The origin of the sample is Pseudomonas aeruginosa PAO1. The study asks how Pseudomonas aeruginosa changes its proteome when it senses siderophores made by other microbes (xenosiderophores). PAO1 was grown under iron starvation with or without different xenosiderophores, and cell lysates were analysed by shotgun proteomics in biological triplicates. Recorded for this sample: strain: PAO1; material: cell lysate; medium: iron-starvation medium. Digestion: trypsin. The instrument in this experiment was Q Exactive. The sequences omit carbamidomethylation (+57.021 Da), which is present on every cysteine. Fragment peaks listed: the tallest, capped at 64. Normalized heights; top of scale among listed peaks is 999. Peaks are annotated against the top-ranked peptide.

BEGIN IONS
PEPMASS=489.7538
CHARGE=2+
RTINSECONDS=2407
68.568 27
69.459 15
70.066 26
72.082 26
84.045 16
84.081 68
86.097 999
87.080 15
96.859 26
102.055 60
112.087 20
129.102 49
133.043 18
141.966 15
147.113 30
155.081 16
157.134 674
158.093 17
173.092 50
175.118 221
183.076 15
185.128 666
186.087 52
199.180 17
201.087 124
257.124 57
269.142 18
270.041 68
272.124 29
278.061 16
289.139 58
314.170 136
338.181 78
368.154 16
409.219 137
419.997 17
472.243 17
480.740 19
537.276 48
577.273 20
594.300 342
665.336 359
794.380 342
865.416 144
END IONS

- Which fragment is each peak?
  86.097 imm(L/I), 157.134 a2, 185.128 b2, 665.336 y6, 594.300 y5, 794.380 y7, 175.118 y1, 865.416 y8, 409.219 y3, 314.170 b3, 201.087 AE internal, 338.181 y2, 102.055 imm(E), 289.139 y5-NH3²⁺, 257.124 AGQ internal, 186.087 GQ internal, 173.092 AE-CO internal, 537.276 y4, 272.124 AEA internal, 577.273 y5-NH3, 112.087 imm(R-NH3), 269.142 y4²⁺, 158.093 y1-NH3, 84.045 imm(E-H2O), 183.076 AE-H2O internal

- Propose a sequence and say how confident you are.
  LAEAGQAYR, 0.99